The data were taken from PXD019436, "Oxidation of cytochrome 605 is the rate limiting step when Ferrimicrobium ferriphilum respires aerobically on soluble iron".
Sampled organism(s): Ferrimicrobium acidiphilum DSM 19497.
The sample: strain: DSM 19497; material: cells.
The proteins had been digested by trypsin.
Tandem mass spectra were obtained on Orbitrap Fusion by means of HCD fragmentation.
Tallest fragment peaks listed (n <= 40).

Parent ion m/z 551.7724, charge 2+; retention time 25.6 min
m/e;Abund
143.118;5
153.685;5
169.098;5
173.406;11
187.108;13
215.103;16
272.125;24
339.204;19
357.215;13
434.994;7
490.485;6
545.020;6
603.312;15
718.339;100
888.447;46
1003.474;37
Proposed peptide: VDGLN[+0.9840]GQ[+0.9840]ELR, 99%
Elemental formula: C45H75N13O19 | Error: +0.0 ppm | Cleavages seen: 5 of 9 | From protein: Alanine--tRNA ligase (alaS, A0A0D8FXD1) | Protein positions: 760-769 | Residues the ladder does not order: G6-R10
Peak annotations:
718.339,y6
888.447,y8
1003.474,y9
272.125,b3
215.103,b2
603.312,y5
187.108,a2